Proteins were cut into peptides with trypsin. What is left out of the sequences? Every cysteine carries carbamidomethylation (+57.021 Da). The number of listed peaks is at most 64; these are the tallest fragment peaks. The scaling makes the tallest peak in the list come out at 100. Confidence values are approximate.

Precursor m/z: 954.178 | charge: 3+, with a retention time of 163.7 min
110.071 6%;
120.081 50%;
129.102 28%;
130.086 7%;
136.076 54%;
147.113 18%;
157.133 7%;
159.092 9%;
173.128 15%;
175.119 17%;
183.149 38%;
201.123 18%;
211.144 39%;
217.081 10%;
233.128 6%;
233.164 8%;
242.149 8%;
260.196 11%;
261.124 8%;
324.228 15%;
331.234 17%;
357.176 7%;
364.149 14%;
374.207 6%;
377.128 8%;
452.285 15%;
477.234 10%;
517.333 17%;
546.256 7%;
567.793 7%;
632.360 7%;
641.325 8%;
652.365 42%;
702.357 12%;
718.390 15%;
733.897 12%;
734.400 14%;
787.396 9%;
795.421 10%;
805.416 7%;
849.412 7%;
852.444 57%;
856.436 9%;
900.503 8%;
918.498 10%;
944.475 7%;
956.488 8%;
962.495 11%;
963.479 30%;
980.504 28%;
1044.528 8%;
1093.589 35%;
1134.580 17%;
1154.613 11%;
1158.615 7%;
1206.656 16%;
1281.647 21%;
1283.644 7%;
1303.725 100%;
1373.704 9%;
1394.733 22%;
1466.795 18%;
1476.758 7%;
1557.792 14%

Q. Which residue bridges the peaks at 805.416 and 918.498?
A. Taking the difference yields 113.082, in agreement with leucine or isoleucine (L/I), residue mass 113.084.

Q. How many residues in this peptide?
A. Residues: 26.

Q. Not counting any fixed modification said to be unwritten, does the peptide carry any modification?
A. None.

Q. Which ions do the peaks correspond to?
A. F immonium at 120.081 | y1-H2O at 129.102 | y1-NH3 at 130.086 | Y immonium at 136.076 | y1 at 147.113 | internal SI-CO at 173.128 | internal PL-CO at 183.149 | internal SI at 201.123 | internal PL at 211.144 | internal SE at 217.081 | internal YP-CO at 233.128 | internal LQ at 242.149 | y2 at 260.196 | internal YP at 261.124 | internal PLL at 324.228 | y3 at 331.234 | internal SEF at 364.149 | internal IYP at 374.207 | internal PLLQ at 452.285 | internal ISEF at 477.234 | y5 at 517.333 | b11 2+ at 567.793 | y6 at 632.360 | b12 2+ at 641.325 | y12 2+ at 652.365 | b7 at 718.390 | y13 2+ at 733.897 | y13 2+ M+1 at 734.400 | y7 at 795.421 | b8 at 805.416 | y8 at 852.444 | b9 at 918.498 | y9-H2O at 962.495 | y9-NH3 at 963.479 | y9 at 980.504 | y10 at 1093.589 | b11 at 1134.580 | b12 at 1281.647 | y12 at 1303.725 | b13 at 1394.733 | y13 at 1466.795 | b14 at 1557.792

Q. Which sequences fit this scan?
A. FKGGQSISISEFIYPLLQGYDSVALK, probability 0.99